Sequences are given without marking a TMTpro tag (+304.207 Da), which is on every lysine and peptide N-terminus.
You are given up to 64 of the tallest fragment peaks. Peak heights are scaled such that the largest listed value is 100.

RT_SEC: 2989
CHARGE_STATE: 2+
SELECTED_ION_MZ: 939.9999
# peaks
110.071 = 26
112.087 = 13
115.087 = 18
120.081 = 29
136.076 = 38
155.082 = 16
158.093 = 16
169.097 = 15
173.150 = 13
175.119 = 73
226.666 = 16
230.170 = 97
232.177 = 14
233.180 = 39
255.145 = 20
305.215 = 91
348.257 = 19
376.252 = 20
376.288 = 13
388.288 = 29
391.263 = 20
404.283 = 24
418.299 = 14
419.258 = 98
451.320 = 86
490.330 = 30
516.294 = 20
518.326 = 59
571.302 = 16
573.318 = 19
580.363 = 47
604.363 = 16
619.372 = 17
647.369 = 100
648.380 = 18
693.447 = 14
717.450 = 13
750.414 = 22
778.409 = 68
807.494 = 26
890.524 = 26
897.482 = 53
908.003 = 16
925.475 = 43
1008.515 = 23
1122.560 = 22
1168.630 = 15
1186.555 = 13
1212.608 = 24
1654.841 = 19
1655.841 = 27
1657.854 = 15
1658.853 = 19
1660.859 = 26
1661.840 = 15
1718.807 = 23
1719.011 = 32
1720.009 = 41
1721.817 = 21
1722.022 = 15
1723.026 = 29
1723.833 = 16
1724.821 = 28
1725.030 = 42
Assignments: 451.320 y(1) +K, 580.363 y(2) +E, 693.447 y(3) +I, 807.494 y(4) +N, 419.258 b(1) +N, 518.326 b(2) +V, 647.369 b(3) +E, 778.409 b(4) +M, 925.475 b(5) +F, 1186.555 b(7) +M(ox)N, 890.524 y(5)-CH4SO, 1168.630 y(7)-CH4SO, 1008.515 b(6)-CH4SO, 1122.560 b(7)-CH4SO, 391.263 a(1), 490.330 a(2), 619.372 a(3), 750.414 a(4), 897.482 a(5), 908.003 precursor-CH4SO 2+, 120.081 Imm-F, 305.215 intact tag
Sequences that fit:
  NVEMFM(ox)NIEK - 0.99
Modified residues: oxidation on M6; Theoretical neutral mass: 1877.9876 Da; Error: -1.3 ppm; Share of listed intensity explained: 47%; Bond coverage: 9 of 9; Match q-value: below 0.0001

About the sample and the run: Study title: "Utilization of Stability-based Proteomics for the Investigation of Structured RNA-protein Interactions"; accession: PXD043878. Source organism: Homo sapiens. Conditions of this sample: strain: LNCaP; material: nuclear lysate. The digestion used trypsin. Acquisition details: instrument Orbitrap Exploris 480, fragmentation HCD.